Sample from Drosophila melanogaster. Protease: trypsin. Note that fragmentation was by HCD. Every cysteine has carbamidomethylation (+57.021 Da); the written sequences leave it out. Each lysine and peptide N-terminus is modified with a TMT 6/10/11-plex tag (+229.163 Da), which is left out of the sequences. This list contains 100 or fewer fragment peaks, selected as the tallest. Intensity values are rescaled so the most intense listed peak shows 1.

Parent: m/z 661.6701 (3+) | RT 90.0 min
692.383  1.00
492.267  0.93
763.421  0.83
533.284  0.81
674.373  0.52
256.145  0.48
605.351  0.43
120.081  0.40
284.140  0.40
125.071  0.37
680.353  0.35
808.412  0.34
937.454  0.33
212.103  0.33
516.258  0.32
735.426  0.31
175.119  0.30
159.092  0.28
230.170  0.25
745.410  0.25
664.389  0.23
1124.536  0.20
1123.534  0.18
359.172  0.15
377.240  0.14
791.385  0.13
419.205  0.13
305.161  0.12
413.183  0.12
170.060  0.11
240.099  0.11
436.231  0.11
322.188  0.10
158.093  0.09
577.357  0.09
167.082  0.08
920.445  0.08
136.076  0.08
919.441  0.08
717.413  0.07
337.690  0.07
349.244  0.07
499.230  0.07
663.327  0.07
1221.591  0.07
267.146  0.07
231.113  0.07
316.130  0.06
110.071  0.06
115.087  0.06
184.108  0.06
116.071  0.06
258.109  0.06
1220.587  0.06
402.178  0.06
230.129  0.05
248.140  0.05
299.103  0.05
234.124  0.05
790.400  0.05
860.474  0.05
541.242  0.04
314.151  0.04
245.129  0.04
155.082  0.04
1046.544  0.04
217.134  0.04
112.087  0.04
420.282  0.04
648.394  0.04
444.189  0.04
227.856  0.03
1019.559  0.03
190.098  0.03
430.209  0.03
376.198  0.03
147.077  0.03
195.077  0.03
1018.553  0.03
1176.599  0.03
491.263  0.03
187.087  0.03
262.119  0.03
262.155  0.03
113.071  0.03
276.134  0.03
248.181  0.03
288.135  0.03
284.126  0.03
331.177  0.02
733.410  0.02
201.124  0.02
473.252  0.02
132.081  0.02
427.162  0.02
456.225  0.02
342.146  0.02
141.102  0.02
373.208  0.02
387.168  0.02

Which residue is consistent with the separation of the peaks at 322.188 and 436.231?
The two peaks differ by 114.043; this matches asparagine (N), residue mass 114.043.

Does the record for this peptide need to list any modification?
No, none.

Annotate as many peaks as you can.
692.383: b4, 492.267: b2, 763.421: b5, 533.284: y4, 674.373: b4-18, 256.145: internal-PW-28, 605.351: b3, 120.081: immonium F, 284.140: internal-PW, 680.353: y5, 808.412: y6, 937.454: y7, 212.103: internal-PN, 516.258: y4-17, 735.426: a5, 175.119: y1, 159.092: immonium W, 230.170: whole tag, 745.410: b5-18, 664.389: a4, 1124.536: y8 iso1, 1123.534: y8, 359.172: internal-FPN, 377.240: b1, 791.385: y6-17, 419.205: y3-17, 305.161: y2-17, 413.183: internal-PWE, 240.099: internal-EQ-18, 436.231: y3, 322.188: y2, 158.093: y1-17, 577.357: a3, 920.445: y7-18 iso1, 919.441: y7-18, 349.244: a1, 663.327: y5-17, 1221.591: y9 iso1, 267.146: y4^2+, 316.130: internal-WE, 184.108: internal-PN-28, 258.109: internal-EQ, 1220.587: y9, 248.140: internal-QF-28, 234.124: internal-NF-28, 860.474: b6, 541.242: internal-PWEQ, 245.129: internal-FP, 1046.544: b7, 217.134: internal-FP-28, 112.087: immonium R-17, 444.189: internal-WEQ, 1019.559: a7 iso1, 1018.553: a7, 262.119: internal-NF, 276.134: internal-QF, 288.135: internal-WE-28, 201.124: internal-LS

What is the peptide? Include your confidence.
FDLSAPWEQFPNFR (high, 99%)

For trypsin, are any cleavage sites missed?
Zero missed sites.